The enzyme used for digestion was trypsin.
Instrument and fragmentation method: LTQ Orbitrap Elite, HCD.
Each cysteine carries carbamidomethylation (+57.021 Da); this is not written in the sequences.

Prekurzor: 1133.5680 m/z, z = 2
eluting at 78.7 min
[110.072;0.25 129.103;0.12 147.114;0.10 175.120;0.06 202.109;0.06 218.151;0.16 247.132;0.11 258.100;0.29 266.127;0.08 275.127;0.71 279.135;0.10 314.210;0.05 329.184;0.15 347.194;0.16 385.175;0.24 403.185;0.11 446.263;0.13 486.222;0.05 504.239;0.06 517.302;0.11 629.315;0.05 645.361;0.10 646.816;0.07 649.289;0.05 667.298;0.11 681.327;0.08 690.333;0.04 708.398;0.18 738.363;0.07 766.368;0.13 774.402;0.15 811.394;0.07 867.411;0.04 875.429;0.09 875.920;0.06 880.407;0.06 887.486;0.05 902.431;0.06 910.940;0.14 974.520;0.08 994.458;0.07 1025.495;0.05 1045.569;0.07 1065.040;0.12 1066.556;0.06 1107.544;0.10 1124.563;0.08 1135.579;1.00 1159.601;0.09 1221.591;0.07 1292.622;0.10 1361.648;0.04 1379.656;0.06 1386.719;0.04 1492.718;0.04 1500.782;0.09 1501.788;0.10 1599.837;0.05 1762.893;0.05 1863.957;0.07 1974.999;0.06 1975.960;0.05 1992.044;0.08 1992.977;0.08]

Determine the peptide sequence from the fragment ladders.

Precursor at m/z 1133.5680 and 2+, hence neutral mass 2265.121 Da.

y-ion ladder, read starting at the C-terminus, from H2O plus a proton (19.018):
y1 147.114: +128.096 = K
y2 218.151: +71.037 = A
y3 347.194: +129.043 = E
y4 446.263: +99.069 = V
y5 517.302: +71.039 = A
y6 645.361: +128.059 = Q
y7 774.402: +129.041 = E
y8 887.486: +113.084 = L/I
y9 974.520: +87.034 = S
y10 1045.569: +71.049 = A
y11 1159.601: +114.032 = N
y13 1386.719: +227.118 = perhaps L/I + N, or Q + V (order unknown)
y14 1500.782: +114.063 = N
y15 1599.837: +99.055 = V
y16 1762.893: +163.056 = Y
y17 1863.957: +101.064 = T
Beyond the last y ion, up to the whole peptide (MH+): 402.17 = a gap that this step does not resolve

b series read N-terminus first; origin at a proton (1.007):
b2 275.127: +274.120 = maybe H + H
b3 403.185: +128.058 = Q
b4 504.239: +101.054 = T
b5 667.298: +163.059 = Y
b6 766.368: +99.070 = V
b7 880.407: +114.039 = N
b8 994.458: +114.051 = N
b9 1107.544: +113.086 = L/I
b10 1221.591: +114.047 = N
b11 1292.622: +71.031 = A
b12 1379.656: +87.034 = S

Putting the steps together: [gap 274.120]QTYVNNLNASLEQAVEAK. This is not a full sequence. Mass does not tell L from I, so L stands for either.

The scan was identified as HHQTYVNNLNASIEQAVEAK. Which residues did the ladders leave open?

274.120 Da is HH, whose residues add up to 274.118.
Its calculated mass is 2265.114 Da, and the precursor gives 2265.121.

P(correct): 99%
Labelled peaks:
immonium H 110.072
y1-18 129.103
y1 147.114
y2 218.151
a2 247.132
int(HQ) 266.127
b2 275.127
y3-18 329.184
y3 347.194
b3-18 385.175
b3 403.185
y4 446.263
b4-18 486.222
b4 504.239
y5 517.302
y6 645.361
b11^2+ 646.816
b5-18 649.289
b5 667.298
b12-18^2+ 681.327
b12^2+ 690.333
b13-17^2+ 738.363
b6 766.368
y7 774.402
b14^2+ 811.394
b15^2+ 875.429
b7 880.407
y8 887.486
b16-17^2+ 902.431
b16^2+ 910.940
y9 974.520
b8 994.458
y10 1045.569
y19^2+ 1065.040
b9 1107.544
parent-18^2+ 1124.563
y11 1159.601
b10 1221.591
b11 1292.622
b12-18 1361.648
b12 1379.656
y13 1386.719
b13 1492.718
y14 1500.782
y14 isotope 1501.788
y15 1599.837
y16 1762.893
y17 1863.957
y18-17 1974.999